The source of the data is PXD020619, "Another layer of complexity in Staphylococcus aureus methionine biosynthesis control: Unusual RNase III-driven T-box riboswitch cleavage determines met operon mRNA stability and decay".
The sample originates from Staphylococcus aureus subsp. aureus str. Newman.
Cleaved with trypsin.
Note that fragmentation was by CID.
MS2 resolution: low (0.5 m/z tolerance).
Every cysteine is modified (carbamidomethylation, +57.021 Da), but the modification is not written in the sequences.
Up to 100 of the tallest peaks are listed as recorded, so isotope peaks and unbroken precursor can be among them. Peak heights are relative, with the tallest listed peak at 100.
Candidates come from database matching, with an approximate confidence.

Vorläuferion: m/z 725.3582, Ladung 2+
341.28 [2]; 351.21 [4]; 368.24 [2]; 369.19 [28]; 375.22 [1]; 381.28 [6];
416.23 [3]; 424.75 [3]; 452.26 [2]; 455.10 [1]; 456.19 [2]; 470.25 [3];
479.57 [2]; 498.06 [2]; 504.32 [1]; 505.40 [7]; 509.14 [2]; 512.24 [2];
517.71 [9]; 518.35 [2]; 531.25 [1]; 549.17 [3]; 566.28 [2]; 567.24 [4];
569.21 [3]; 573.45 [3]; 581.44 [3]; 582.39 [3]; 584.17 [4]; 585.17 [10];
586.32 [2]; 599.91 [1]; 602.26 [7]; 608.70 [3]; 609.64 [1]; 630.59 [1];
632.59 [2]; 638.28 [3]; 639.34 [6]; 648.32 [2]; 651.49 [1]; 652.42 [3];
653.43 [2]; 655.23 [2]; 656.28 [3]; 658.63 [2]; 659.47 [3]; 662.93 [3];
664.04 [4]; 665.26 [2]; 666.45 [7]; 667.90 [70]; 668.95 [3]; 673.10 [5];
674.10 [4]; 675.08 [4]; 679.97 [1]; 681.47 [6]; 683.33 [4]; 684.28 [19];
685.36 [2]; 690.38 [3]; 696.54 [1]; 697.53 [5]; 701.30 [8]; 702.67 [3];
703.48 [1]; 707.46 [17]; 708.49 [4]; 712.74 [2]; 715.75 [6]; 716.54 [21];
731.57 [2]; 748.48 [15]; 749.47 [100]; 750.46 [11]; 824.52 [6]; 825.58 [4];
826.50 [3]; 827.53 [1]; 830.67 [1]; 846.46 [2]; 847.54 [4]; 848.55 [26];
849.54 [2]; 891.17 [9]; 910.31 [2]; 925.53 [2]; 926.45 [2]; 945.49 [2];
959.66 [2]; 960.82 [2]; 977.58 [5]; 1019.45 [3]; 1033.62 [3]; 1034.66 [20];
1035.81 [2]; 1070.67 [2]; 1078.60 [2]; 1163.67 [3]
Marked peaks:
351.21: y3-H2O+
369.19: y3+
416.23: b4+
456.19: b5-NH3+
505.40: y4+
517.71: y9++
582.39: y10++
584.17: b6-H2O+
585.17: b6-NH3+
586.32: b6-NH3+ 13C
602.26: b6+
652.42: y5+
667.90: y12++
683.33: b7-H2O+
684.28: b7-NH3+
685.36: b7-NH3+ 13C
701.30: b7+
716.54: parent-H2O++
749.47: y6+
750.46: y6+ 13C
848.55: y7+
849.54: y7+ 13C
945.49: b9+
977.58: y8+
1034.66: y9+
1035.81: y9+ 13C
1163.67: y10+
Candidate: DGNEGEVPFK[+8.0142]PSR[+10.0083]
Probability: 0.99
Next best: none close
Modified residues: a heavy SILAC label on K10 and a heavy SILAC label on R13; Chemical formula: C49[13C]12H94N12[15N]6O22; Calculated monoisotopic mass: 1448.7015 Da; Intensity explained: 62%; Cleavages seen: 9 of 12; Observed mass: 1448.702 Da; Residues the ladder does not order: G2-N3, P11-R13